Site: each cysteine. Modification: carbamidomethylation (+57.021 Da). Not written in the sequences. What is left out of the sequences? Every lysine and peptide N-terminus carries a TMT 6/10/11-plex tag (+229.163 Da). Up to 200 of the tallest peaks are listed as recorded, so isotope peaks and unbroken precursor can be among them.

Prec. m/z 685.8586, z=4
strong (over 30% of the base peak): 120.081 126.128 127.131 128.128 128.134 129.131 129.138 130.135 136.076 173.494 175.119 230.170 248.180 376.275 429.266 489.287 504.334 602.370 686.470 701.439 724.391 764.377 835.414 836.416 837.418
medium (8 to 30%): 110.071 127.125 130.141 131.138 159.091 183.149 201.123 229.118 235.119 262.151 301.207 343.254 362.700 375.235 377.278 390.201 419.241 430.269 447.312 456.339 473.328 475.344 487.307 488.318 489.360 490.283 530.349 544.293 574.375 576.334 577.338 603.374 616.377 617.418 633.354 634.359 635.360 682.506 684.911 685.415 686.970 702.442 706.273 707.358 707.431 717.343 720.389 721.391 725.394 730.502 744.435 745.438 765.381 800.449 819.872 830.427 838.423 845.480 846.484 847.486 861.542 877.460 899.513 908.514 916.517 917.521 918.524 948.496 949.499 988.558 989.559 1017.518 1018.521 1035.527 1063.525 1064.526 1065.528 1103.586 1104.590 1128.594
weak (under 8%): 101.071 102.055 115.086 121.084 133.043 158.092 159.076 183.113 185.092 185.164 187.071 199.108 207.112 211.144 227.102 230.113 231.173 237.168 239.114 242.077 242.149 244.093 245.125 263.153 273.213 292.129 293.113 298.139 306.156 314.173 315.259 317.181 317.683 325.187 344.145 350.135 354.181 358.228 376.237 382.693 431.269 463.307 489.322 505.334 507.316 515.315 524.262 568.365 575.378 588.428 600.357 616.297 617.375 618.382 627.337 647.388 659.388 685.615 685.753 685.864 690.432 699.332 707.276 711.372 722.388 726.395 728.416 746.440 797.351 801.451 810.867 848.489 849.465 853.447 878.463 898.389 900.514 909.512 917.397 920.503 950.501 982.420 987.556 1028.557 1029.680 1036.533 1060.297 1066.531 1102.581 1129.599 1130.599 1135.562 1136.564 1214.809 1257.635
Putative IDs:
- QGEYGLASICNGGGGASAMLIQK [confident, 99%]
Modifications: only the fixed ones; Formula: C111[13C]8H196N30[15N]2O37S2; Theoretical neutral mass: 2739.4090 Da; Explained intensity: 32%; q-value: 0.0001; From protein: Acetyl-CoA acetyltransferase, mitochondrial (ACAT1, A0A4X1UYA3); Position in protein: 451-473; Taxon: Sus scrofa; Observed mass: 2739.405 Da
Fragment annotation: 376.28 y1+, 230.17 tag ion, 129.13 reporter, 764.38 b5+, 127.13 reporter, 504.33 y2+, 128.13 reporter, 128.13 reporter, 130.14 reporter, 136.08 imm Y, 126.13 reporter, 129.14 reporter, 131.14 reporter, 127.13 reporter, 130.14 reporter, 617.42 y3+, 948.50 b7+, 877.46 b6+, 765.38 b5+ isotope, 377.28 y1+ isotope, 544.29 b3+, 949.50 b7+ isotope, 487.31 y2-NH3+, 707.36 b4+, 1035.53 b8+, 730.50 y4+, 861.54 y5+, 1036.53 b8+ isotope, 505.33 y2+ isotope, 1130.60 b9-H2O+, 102.06 imm E, 853.45 y15++, 231.17 tag ion isotope, 878.46 b6+ isotope, 230.11 int. ASA, 101.07 imm Q, 950.50 b7+ 2nd isotope, 133.04 imm C(cam), 920.50 a7+, 242.15 int. GLA, 849.47 a6+, 350.14 int. GEY, 358.23 b1+

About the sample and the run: Source organism: Sus scrofa domesticus. Conditions of this sample: strain: Large White; material: myocardial tissue. Digested with trypsin. Fragmentation by HCD; spectra measured on Orbitrap Fusion.